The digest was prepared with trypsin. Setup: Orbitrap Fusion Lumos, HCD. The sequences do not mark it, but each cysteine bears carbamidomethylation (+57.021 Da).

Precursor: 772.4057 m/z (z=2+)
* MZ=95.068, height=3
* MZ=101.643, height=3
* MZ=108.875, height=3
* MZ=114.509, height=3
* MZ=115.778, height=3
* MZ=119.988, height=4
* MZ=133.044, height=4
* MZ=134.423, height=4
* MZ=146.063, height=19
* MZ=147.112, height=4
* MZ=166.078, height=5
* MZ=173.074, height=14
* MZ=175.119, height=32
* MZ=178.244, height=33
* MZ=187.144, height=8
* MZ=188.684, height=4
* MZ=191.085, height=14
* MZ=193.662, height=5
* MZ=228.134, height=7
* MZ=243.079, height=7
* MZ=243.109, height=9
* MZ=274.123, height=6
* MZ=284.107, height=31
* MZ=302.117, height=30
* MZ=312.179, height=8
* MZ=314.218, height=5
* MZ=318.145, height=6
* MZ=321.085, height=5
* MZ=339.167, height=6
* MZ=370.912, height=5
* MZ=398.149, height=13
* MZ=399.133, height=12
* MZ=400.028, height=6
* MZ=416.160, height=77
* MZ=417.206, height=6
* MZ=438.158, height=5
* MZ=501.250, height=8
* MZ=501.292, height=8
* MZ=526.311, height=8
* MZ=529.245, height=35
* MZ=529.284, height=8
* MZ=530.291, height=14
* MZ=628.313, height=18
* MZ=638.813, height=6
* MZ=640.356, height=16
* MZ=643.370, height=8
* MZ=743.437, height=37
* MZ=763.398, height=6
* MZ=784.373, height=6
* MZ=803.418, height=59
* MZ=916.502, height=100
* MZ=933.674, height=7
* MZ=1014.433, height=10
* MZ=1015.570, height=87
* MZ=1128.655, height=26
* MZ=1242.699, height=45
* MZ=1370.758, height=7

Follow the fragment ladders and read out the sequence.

Precursor neutral mass is 1542.797 Da (m/z 772.4057, charge state 2+).

Starting from water plus a proton (19.018), the y series reads from the C-terminus:
y1 175.119: +156.101 = R
y2 312.179: +137.060 = H
y4 526.311: +214.132 = possibly L/I + T
y5 640.356: +114.045 = N
y6 803.418: +163.062 = Y
y7 916.502: +113.084 = L/I
y8 1015.570: +99.068 = V
y9 1128.655: +113.085 = L/I
y10 1242.699: +114.044 = N
y11 1370.758: +128.059 = Q
MH+ - last y ion: 173.05 = M with the terminal +42.01

Series: b; read from: N-terminus; start: a proton (1.007):
b2 302.117: +301.110 = possibly D + W
b3 416.160: +114.043 = N
b4 529.245: +113.085 = L/I
b5 628.313: +99.068 = V

Sequence with mass gaps: (ac)-MQNLVLYN<gap 214.132>HR. Each L may be isoleucine.

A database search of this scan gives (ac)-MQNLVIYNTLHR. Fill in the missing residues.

- TL: calculated 214.132, observed 214.132
The peptide's calculated mass is 1542.798 Da.

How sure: firm, 99%
Peak assignments: 175.12: y1, 312.18: y2, 526.31: y4, 640.36: y5, 803.42: y6, 916.50: y7, 1015.57: y8, 1128.66: y9, 1242.70: y10, 1370.76: y11, 302.12: b2, 416.16: b3, 529.25: b4, 628.31: b5, 284.11: b2-H2O, 398.15: b3-H2O, 399.13: b3-NH3, 146.06: a1, 274.12: a2, 501.25: a4, 763.40: p-H2O++, 228.13: internal-NL, 243.11: internal-QN